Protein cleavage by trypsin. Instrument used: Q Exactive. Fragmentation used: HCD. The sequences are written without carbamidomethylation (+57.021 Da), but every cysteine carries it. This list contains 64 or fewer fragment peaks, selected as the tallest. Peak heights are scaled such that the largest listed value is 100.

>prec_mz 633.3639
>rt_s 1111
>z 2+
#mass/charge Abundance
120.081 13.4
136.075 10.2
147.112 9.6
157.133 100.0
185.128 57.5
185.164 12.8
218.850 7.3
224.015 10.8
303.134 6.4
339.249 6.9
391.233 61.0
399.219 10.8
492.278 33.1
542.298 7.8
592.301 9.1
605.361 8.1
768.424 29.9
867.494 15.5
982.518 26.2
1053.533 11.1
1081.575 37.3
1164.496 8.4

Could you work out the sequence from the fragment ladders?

The 2+ precursor ion, m/z 633.3639, has neutral mass 1264.713 Da.

y series, reading in from the C-terminus, initial value water plus a proton (19.018):
y1 147.112: +128.094 = K
y3 391.233: +244.121 = possibly F + P, or L/I + M (order not shown)
y4 492.278: +101.045 = T
y5 605.361: +113.083 = L/I
y6 768.424: +163.063 = Y
y7 867.494: +99.070 = V
y8 982.518: +115.024 = D
y9 1081.575: +99.057 = V
Going from the last y ion to the whole peptide (MH+): 184.15 = a stretch that the mass alone does not identify

From the N-terminus, the b series, with one proton (1.007) as its origin:
b2 185.128: +184.121 = possibly A + L/I (order not shown)
b4 399.219: +214.091 = possibly D + V (order not shown)

Combined: [184.121 Da]VDVYLT[244.121 Da]K. These steps give only the mass of each gap. Mass does not tell L from I, so L stands for either.

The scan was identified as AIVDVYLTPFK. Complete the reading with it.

184.121: AI, 184.121 by calculation
244.121: PF, 244.121 by calculation
Whole peptide: calculated 1264.707 Da, measured 1264.713.

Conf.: very likely
Peak annotations:
immonium F: 120.081
immonium Y: 136.075
y1: 147.112
a2: 157.133
b2: 185.128
y3: 391.233
b4: 399.219
y4: 492.278
y5: 605.361
y6: 768.424
y7: 867.494
y8: 982.518
y9: 1081.575